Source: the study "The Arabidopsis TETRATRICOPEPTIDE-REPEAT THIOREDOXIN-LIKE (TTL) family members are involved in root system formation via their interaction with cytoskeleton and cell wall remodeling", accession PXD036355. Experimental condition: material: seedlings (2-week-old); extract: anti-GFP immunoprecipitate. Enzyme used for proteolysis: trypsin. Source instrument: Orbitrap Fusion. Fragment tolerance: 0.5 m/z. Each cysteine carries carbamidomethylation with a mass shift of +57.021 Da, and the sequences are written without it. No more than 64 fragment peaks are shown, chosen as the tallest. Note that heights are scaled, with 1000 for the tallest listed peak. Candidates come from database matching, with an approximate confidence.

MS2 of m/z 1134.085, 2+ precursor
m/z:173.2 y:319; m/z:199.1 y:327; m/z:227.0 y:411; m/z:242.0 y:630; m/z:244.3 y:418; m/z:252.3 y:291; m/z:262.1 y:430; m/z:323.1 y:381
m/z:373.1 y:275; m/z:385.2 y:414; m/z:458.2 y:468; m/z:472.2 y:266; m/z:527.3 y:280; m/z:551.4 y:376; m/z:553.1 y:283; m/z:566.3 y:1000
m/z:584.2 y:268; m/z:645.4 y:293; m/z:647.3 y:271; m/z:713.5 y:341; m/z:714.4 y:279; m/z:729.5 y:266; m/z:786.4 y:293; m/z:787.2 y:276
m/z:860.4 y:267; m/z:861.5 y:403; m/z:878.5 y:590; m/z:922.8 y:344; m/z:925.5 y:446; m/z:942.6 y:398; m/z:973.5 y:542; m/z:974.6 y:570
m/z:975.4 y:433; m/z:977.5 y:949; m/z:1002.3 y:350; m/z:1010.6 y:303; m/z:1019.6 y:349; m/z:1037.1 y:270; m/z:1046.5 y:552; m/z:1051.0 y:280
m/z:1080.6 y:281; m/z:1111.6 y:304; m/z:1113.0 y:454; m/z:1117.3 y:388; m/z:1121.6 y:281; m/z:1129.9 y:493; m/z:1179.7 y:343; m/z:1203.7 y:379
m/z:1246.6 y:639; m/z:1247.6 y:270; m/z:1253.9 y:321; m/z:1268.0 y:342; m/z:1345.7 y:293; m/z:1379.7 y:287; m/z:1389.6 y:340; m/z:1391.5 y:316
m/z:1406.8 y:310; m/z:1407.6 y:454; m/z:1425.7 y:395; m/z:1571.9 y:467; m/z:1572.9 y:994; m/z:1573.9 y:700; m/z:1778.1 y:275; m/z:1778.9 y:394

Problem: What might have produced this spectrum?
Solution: LKTDYEQVSDDIKELATSVI, near certain

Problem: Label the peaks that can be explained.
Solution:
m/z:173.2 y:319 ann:none; m/z:199.1 y:327 ann:none; m/z:227.0 y:411 ann:none; m/z:242.0 y:630 ann:b2; m/z:244.3 y:418 ann:none; m/z:252.3 y:291 ann:none; m/z:262.1 y:430 ann:none; m/z:323.1 y:381 ann:none
m/z:373.1 y:275 ann:none; m/z:385.2 y:414 ann:none; m/z:458.2 y:468 ann:b4; m/z:472.2 y:266 ann:y5-H2O; m/z:527.3 y:280 ann:none; m/z:551.4 y:376 ann:none; m/z:553.1 y:283 ann:none; m/z:566.3 y:1000 ann:none
m/z:584.2 y:268 ann:none; m/z:645.4 y:293 ann:none; m/z:647.3 y:271 ann:none; m/z:713.5 y:341 ann:none; m/z:714.4 y:279 ann:none; m/z:729.5 y:266 ann:none; m/z:786.4 y:293 ann:none; m/z:787.2 y:276 ann:none
m/z:860.4 y:267 ann:y8 or b7-H2O; m/z:861.5 y:403 ann:none; m/z:878.5 y:590 ann:b7; m/z:922.8 y:344 ann:none; m/z:925.5 y:446 ann:none; m/z:942.6 y:398 ann:none; m/z:973.5 y:542 ann:y9; m/z:974.6 y:570 ann:none
m/z:975.4 y:433 ann:none; m/z:977.5 y:949 ann:b8; m/z:1002.3 y:350 ann:none; m/z:1010.6 y:303 ann:none; m/z:1019.6 y:349 ann:none; m/z:1037.1 y:270 ann:none; m/z:1046.5 y:552 ann:b9-H2O; m/z:1051.0 y:280 ann:none
m/z:1080.6 y:281 ann:none; m/z:1111.6 y:304 ann:none; m/z:1113.0 y:454 ann:none; m/z:1117.3 y:388 ann:none; m/z:1121.6 y:281 ann:none; m/z:1129.9 y:493 ann:none; m/z:1179.7 y:343 ann:b10; m/z:1203.7 y:379 ann:y11
m/z:1246.6 y:639 ann:none; m/z:1247.6 y:270 ann:none; m/z:1253.9 y:321 ann:none; m/z:1268.0 y:342 ann:none; m/z:1345.7 y:293 ann:none; m/z:1379.7 y:287 ann:a12; m/z:1389.6 y:340 ann:y13; m/z:1391.5 y:316 ann:none
m/z:1406.8 y:310 ann:none; m/z:1407.6 y:454 ann:b12; m/z:1425.7 y:395 ann:none; m/z:1571.9 y:467 ann:none; m/z:1572.9 y:994 ann:none; m/z:1573.9 y:700 ann:none; m/z:1778.1 y:275 ann:b15; m/z:1778.9 y:394 ann:none

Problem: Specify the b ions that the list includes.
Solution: b2, b4, b7, b8, b10, b12 and b15.

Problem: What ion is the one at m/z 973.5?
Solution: It is y9 at m/z 973.5: the last 9 residues (IKELATSVI), charge 1+.

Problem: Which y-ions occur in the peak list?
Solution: y9, y11 and y13.

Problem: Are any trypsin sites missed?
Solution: Missed cleavage count: 2; located after K2 and K13.